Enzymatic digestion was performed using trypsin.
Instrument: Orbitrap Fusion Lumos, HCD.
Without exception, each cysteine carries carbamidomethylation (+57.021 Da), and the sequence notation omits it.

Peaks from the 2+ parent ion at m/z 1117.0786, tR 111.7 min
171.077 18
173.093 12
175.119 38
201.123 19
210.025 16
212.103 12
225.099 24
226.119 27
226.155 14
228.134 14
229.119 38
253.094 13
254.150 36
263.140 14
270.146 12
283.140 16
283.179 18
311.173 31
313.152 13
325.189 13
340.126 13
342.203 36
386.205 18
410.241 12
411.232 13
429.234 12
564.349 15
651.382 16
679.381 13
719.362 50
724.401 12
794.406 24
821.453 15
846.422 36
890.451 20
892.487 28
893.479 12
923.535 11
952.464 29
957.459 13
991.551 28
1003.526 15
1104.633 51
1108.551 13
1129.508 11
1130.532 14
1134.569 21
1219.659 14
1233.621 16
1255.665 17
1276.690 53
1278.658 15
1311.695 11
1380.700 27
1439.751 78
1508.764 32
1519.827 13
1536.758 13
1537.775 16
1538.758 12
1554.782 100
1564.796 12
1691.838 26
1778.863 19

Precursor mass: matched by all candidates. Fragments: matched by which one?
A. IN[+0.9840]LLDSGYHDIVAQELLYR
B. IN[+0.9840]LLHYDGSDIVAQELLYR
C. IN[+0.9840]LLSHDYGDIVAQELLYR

Choice C, IN[+0.9840]LLSHDYGDIVAQELLYR. How many b and y ions does each candidate match? 11 for A, 11 for B and 19 for C.

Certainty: strong
Fragment assignments: 175.119 y1 | 201.123 a2 | 225.099 internal-SH | 229.119 b2 | 253.094 internal-HD | 340.126 internal-SHD | 342.203 b3 | 429.234 internal-N[+0.9840]LLS | 564.349 y4 | 651.382 a6 | 679.381 b6 | 794.406 b7 | 821.453 y6 | 846.422 y14^2 | 892.487 y7 | 957.459 b8 | 991.551 y8 | 1104.633 y9 | 1108.551 precursor-NH3^2 | 1129.508 b10 | 1219.659 y10 | 1276.690 y11 | 1439.751 y12 | 1536.758 y13-H2O | 1537.775 y13-NH3 | 1554.782 y13 | 1691.838 y14 | 1778.863 y15